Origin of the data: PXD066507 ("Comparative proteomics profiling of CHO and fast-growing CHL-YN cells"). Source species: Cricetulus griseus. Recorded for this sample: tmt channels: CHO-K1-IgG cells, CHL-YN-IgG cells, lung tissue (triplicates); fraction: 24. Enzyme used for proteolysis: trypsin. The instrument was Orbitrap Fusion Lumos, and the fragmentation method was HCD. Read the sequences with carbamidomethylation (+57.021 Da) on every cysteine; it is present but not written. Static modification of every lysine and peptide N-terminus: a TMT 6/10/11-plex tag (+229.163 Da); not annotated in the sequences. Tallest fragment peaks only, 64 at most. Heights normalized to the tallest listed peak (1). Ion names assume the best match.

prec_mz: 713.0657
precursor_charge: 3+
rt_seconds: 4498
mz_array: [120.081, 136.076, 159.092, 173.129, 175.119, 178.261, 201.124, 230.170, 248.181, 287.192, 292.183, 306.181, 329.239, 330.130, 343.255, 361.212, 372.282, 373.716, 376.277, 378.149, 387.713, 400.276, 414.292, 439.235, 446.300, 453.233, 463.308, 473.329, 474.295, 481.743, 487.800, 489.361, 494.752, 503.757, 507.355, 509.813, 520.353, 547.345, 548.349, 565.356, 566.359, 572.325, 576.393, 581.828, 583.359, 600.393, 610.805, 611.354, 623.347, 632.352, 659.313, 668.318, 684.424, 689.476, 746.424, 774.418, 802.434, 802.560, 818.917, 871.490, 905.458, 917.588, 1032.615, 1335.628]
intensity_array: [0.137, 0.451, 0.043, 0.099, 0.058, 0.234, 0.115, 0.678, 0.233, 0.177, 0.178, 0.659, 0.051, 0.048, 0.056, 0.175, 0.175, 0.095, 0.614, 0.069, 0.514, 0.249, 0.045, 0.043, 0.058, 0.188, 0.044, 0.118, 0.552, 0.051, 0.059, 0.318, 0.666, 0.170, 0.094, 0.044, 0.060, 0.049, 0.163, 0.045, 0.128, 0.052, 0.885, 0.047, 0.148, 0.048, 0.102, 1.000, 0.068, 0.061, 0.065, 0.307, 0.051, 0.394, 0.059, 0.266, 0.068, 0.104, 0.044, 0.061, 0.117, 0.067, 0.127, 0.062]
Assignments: {"y(1) +K": 376.277, "y(2) +L": 489.361, "y(3) +S": 576.393, "y(4) +L": 689.476, "y(5) +L": 802.560, "y(6) +D": 917.588, "y(7) +D": 1032.615, "b(1) +M": 361.212, "b(2) +L": 474.295, "b(3) +H": 611.354, "b(3)(2+)": 306.181, "b(4) +Y": 774.418, "b(4)(2+)": 387.713, "b(5) +M": 905.458, "b(5)(2+)": 453.233, "b(6)(2+) +T": 503.757, "b(8)(2+) +VD": 610.805, "b(9) +D": 1335.628, "b(9)(2+)": 668.318, "b(6)-18(2+)": 494.752, "b(9)-18(2+)": 659.313, "a(2)": 446.300, "a(3)": 583.359, "a(4)": 746.424, "int(TV-28)": 173.129, "int(TV)": 201.124, "int(VDD)": 330.130, "immonium Y": 136.076, "intact tag": 230.170}
Suggested sequence: MLHYMTVDDLLSLK, probability 0.99
Modifications: only the fixed ones | Molecular formula: C91[13C]8H163N19[15N]2O26S2 | Backbone bonds with an ion: 13 of 13 | Stretches of unproven order: none